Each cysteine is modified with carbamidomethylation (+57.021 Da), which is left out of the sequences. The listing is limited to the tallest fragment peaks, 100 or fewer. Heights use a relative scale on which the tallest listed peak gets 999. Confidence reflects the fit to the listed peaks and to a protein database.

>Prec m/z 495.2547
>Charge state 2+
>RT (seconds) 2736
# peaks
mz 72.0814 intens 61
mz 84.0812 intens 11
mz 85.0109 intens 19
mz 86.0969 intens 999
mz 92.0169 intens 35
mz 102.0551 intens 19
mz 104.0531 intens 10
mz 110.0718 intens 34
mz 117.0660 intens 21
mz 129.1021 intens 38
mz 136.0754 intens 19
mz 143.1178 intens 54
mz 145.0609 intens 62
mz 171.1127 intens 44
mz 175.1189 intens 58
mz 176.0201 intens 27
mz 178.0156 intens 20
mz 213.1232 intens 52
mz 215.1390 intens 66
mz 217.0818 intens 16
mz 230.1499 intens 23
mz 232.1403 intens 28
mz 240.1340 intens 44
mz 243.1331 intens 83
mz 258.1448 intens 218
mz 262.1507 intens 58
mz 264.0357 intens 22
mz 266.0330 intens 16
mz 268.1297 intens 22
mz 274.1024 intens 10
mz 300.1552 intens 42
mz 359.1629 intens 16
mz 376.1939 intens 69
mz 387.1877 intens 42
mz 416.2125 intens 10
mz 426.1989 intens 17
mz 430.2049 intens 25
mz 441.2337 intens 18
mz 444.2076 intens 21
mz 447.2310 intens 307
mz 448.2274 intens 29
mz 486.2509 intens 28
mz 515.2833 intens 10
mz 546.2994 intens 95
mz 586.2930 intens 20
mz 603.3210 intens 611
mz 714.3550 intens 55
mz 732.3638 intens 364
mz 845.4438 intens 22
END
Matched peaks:
ion	m/z
immonium V	72.0814
immonium L/I	86.0969
immonium E	102.0551
a2	117.0660
int(GL-CO)	143.1178
b2	145.0609
int(GL)	171.1127
y1	175.1189
int(LE-CO)	215.1390
a3	230.1499
b3-H2O	240.1340
int(LE)	243.1331
b3	258.1448
y2	262.1507
int(GLE)	300.1552
y3	376.1939
b4	387.1877
a5	416.2125
b5-H2O	426.1989
y4-NH3	430.2049
b5	444.2076
y4	447.2310
p-H2O^2+	486.2509
y5	546.2994
y6-NH3	586.2930
y6	603.3210
y7-H2O	714.3550
y7	732.3638
y8	845.4438
Leading candidate: SGLEGVANSR
Match confidence: firm
Modifications: none
Matched intensity: 89%
Organism: Pseudomonas aeruginosa
Observed mass: 988.495 Da

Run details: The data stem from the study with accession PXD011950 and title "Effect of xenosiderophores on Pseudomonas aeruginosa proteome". organism=Pseudomonas aeruginosa PAO1. Experimental condition: strain: PAO1; material: cell lysate; medium: iron-starvation medium. Proteins were cut into peptides with trypsin. Which instrument? Q Exactive.